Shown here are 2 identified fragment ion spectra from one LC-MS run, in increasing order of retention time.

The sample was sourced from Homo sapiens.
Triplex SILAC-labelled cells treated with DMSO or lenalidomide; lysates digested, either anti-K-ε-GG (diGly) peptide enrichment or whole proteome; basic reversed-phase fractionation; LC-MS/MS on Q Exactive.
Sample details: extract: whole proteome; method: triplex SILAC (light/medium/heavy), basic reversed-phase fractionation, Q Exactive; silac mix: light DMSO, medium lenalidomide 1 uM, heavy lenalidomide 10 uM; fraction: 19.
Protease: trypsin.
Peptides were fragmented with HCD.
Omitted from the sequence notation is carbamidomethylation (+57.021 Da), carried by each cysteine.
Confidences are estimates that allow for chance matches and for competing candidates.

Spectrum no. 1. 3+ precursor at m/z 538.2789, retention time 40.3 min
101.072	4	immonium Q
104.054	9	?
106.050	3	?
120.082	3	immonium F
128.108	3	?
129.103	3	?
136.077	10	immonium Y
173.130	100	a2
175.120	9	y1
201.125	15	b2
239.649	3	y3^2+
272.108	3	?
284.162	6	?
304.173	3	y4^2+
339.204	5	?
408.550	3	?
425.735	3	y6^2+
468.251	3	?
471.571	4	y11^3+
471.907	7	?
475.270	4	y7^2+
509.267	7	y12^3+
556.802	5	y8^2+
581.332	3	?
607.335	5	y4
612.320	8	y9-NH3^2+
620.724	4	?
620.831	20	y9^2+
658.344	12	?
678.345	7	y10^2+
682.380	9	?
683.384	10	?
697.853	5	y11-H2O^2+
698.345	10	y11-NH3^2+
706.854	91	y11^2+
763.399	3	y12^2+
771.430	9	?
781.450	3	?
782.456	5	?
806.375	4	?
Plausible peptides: {"SLGDQYVKDEFRR": "99%"}
Mods: none
Elemental formula: C70H109N21O23
Monoisotopic mass: 1611.8005 Da
Share of listed intensity explained: 75%
Backbone bonds with an ion: 10 of 12
Source protein: Succinate dehydrogenase assembly factor 3, mitochondrial (SDHAF3, Q9NRP4)
Protein positions: 29-41
Stretches of unproven order: K8-D9, F11-R12

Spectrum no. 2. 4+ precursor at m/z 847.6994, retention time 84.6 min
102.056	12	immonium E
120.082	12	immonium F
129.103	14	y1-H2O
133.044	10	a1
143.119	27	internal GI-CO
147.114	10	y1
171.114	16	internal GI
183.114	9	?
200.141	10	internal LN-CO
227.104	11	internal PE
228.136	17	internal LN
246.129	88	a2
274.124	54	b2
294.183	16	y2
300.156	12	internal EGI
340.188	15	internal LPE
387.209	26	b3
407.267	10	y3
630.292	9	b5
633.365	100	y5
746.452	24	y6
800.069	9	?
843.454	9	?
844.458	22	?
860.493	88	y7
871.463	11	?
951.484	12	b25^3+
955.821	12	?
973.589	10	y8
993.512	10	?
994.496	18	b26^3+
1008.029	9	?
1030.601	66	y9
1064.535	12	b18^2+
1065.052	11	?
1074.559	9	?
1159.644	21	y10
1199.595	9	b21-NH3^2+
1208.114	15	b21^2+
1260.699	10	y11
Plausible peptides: {"CLLNETTNNKNEKELVLNTEGINLPELFK": "99%"}
Mods: only the fixed ones
Elemental formula: C147H243N39O50S
Monoisotopic mass: 3386.7392 Da
Share of listed intensity explained: 87%
Backbone bonds with an ion: 14 of 28
Source protein: DNA-directed RNA polymerase I subunit RPA1 (POLR1A, O95602)
Protein positions: 1562-1590
Stretches of unproven order: C1-L2, N4-E5, T6-N18